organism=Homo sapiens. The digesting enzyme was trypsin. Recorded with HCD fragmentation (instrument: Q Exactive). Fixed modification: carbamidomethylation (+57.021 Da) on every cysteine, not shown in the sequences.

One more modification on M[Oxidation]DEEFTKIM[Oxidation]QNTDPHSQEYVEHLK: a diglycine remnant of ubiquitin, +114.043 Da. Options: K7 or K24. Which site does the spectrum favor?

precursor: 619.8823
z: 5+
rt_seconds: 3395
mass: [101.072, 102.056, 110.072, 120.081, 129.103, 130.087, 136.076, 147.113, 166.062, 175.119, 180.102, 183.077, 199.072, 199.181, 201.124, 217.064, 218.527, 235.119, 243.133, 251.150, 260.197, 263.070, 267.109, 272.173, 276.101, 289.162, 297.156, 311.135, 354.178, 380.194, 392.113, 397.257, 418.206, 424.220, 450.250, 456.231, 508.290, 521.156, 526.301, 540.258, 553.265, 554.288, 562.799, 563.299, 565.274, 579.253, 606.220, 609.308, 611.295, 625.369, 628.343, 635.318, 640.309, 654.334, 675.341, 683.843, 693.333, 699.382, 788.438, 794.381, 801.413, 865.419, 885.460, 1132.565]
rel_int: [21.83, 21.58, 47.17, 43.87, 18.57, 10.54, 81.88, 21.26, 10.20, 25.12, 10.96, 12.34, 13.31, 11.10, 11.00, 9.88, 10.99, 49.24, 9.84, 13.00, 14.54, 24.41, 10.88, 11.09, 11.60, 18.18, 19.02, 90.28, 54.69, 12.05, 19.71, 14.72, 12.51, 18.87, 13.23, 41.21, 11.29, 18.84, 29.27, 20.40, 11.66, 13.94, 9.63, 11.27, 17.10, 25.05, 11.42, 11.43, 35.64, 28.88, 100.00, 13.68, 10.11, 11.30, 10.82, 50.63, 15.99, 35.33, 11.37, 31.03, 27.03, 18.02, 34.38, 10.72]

Modification at K7 explains y11^3 at 456.231, y4 at 526.301 and y11^2 at 683.843; modification at K24 does not. The modified site is K7, giving M[Oxidation]DEEFTK[GG]IM[Oxidation]QNTDPHSQEYVEHLK.

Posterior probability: 0.99
Interpreted peaks:
* 147.113 = y1
* 260.197 = y2
* 397.257 = y3
* 526.301 = y4
* 625.369 = y5
* 788.438 = y6
* 1132.565 = y9
* 635.318 = y10^2
* 683.843 = y11^2
* 456.231 = y11^3
* 263.070 = b2
* 392.113 = b3
* 521.156 = b4
* 129.103 = y1-H2O
* 130.087 = y1-NH3
* 508.290 = y4-H2O
* 199.072 = b2-CH4SO
* 380.194 = internal-EHL
* 579.253 = internal-PHSQE
* 101.072 = immonium Q
* 102.056 = immonium E
* 110.072 = immonium H
* 120.081 = immonium F
* 136.076 = immonium Y